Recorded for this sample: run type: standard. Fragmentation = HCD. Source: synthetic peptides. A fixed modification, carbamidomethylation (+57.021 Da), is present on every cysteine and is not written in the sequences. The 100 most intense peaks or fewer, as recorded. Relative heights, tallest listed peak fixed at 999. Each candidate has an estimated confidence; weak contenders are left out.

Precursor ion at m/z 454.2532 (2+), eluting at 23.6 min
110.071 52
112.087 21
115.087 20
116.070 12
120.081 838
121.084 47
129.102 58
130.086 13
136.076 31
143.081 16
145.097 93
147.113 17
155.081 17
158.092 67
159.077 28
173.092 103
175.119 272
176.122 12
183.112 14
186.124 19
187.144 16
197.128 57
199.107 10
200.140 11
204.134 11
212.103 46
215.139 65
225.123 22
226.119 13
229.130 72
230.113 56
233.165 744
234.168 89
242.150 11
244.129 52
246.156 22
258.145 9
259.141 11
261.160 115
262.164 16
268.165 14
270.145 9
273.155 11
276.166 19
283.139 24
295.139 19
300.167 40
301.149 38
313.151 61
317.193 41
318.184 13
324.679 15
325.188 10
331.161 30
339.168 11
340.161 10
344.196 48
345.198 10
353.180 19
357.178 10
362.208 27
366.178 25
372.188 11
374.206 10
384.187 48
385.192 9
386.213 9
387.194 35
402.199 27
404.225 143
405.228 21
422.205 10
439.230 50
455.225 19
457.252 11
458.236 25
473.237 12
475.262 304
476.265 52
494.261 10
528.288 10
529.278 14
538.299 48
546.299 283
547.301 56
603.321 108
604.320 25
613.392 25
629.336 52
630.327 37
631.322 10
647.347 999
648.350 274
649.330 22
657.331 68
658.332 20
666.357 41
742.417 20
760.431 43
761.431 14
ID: FITAASAAR [99%]
Mods: none | Theoretical neutral mass: 906.4923 Da | Explained intensity: 82% | Precursor neutral mass: 906.492 Da
Labelled peaks: 175.119 y1, 246.156 y2, 317.193 y3, 404.225 y4, 475.262 y5, 546.299 y6, 647.347 y7, 760.431 y8, 261.160 b2, 362.208 b3, 158.092 y1-NH3, 229.130 y2-NH3, 300.167 y3-NH3, 386.213 y4-H2O, 457.252 y5-H2O, 458.236 y5-NH3, 528.288 y6-H2O, 529.278 y6-NH3, 629.336 y7-H2O, 742.417 y8-H2O, 344.196 b3-H2O, 233.165 a2, 115.087 internal-AA-CO, 143.081 internal-AA, 145.097 internal-TA-CO, 155.081 internal-TA-H2O, 159.077 internal-AS, 173.092 internal-TA, 187.144 internal-IT-CO, 197.128 internal-IT-H2O, 212.103 internal-AAS-H2O, 215.139 internal-IT, 226.119 internal-TAA-H2O, 230.113 internal-AAS, 244.129 internal-TAA, 301.149 internal-AASA, 331.161 internal-TAAS, 112.087 immonium R-NH3, 120.081 immonium F, 121.084 immonium F isotope, 176.122 y1 isotope, 234.168 a2 isotope, 262.164 b2 isotope, 345.198 b3-H2O isotope, 405.228 y4 isotope, 476.265 y5 isotope, 547.301 y6 isotope, 648.350 y7 isotope, 761.431 y8 isotope